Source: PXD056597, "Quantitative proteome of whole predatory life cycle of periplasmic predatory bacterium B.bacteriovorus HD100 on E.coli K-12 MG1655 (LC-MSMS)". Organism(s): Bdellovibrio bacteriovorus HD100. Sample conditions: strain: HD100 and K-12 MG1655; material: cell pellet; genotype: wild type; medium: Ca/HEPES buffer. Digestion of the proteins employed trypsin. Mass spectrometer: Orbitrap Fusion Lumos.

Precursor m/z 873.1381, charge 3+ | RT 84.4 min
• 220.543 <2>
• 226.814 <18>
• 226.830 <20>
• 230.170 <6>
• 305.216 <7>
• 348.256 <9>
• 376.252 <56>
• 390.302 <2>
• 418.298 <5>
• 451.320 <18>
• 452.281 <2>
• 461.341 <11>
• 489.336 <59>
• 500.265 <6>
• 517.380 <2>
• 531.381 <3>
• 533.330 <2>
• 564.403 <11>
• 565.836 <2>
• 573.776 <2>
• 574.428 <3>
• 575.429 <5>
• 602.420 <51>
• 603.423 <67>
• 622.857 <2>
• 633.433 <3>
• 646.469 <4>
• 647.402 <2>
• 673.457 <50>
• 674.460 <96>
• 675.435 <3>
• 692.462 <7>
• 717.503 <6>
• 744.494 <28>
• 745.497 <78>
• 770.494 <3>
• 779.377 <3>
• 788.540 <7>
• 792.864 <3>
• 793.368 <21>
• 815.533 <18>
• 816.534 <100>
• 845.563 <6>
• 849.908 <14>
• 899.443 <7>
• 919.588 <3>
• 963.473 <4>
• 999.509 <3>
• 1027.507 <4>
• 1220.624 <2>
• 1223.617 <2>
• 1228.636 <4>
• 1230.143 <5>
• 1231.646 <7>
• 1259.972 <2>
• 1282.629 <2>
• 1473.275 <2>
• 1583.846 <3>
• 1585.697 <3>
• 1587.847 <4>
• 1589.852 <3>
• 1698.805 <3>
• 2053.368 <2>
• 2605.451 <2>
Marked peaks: 451.320 [y1 +K[TMTpro]], 564.403 [y2 +I], 692.462 [y3 +Q], 919.588 [y5 +VQ], 500.265 [b5(2+)], 793.368 [b9(2+)], 1698.805 [b10 +L], 849.908 [b10(2+)], 899.443 [b11(2+) +V], 963.473 [b12(2+) +Q], 1027.507 [b13(2+) +Q], 675.435 [y3-17], 305.216 [cleaved tag]
Likeliest peptide: [TMTpro]-YYRPDMYYELVQQIK[TMTpro] (prob. 90%)
Modifications: a TMTpro tag on the N-terminus and a TMTpro tag on K15 | Chemical formula: C110[13C]14H187N23[15N]4O32S | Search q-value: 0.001 | Organism: Bdellovibrio bacteriovorus | Observed mass: 2616.392 Da | Residues the ladder does not order: Y1-D5, M6-E9